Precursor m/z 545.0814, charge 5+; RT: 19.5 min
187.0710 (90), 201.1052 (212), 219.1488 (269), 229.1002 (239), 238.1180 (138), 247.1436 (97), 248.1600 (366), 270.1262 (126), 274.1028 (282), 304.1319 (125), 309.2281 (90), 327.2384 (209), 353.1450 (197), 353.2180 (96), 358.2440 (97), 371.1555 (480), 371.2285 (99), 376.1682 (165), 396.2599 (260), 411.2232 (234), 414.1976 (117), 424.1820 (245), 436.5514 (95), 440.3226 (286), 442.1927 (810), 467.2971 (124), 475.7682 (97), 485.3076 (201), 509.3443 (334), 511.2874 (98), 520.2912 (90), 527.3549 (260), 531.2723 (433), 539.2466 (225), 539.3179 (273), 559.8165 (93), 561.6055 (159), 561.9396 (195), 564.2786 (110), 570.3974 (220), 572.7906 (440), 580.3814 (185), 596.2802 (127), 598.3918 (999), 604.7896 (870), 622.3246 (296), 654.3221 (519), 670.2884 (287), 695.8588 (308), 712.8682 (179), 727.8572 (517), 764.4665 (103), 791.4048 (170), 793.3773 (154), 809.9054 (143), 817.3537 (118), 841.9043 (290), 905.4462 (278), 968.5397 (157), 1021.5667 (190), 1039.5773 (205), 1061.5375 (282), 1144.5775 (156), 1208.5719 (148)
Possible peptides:
#1 KVVISAPSADAPMFVM[Oxidation]GVNHDKYTK, 99%
PTMs: oxidation on M16
Elemental formula: C121H193N31O36S2
Precursor error: +1.5 ppm
Share of listed intensity explained: 85%
Cleavages seen: 16 of 24
Protein's organism: Acetivibrio thermocellus
Order not fixed by the main ion series: K1-V3, P7-D10, G17-V18, H20-D21, T24-K25
Peak labels:
187.0710  int. AD
201.1052  int. PM-CO
219.1488  int. FV-CO
229.1002  int. PM
247.1436  int. FV
248.1600  y2
274.1028  int. SAD
304.1319  int. VM[Oxidation]G
309.2281  b3-H2O
327.2384  b3
371.1555  int. PSAD
371.2285  int. VISA
376.1682  int. PMF
411.2232  y3
436.5514  y11^3
440.3226  b4
442.1927  int. PSADA
475.7682  b10-H2O^2
509.3443  b5-H2O
511.2874  b11-H2O^2
520.2912  b11^2
527.3549  b5
531.2723  y9^2
539.2466  int. PSADAP
539.3179  y4
559.8165  b12-H2O^2
561.6055  y14^3
561.9396  y14^3+i
570.3974  a6
572.7906  y10-CH4SO^2
580.3814  b6-H2O
596.2802  y10-NH3^2
598.3918  b6
604.7896  y10^2
622.3246  y11-CH4SO^2
654.3221  y11^2
695.8588  y12-CH4SO^2
727.8572  y12^2
764.4665  b8-H2O
791.4048  y6
793.3773  y13^2
809.9054  y14-CH4SO^2
841.9043  y14^2
905.4462  y7
968.5397  b10
1021.5667  b11-H2O
1039.5773  b11
1061.5375  y9
1144.5775  y10-CH4SO
1208.5719  y10

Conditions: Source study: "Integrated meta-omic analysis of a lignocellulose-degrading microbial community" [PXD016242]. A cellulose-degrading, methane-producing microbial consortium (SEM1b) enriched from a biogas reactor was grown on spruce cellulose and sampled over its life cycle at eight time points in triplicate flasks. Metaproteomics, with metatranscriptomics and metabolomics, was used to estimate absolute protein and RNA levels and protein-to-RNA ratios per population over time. Recorded for this sample: organism: SEM1b microbial consortium (Ruminiclostridium thermocellum, Coprothermobacter proteolyticus, Methanothermobacter thermautotrophicus and others); material: cells from culture; medium: spruce cellulose medium; time: 13 h. Protein digestion was performed with trypsin. MS2 spectra: HCD, acquired on Q Exactive.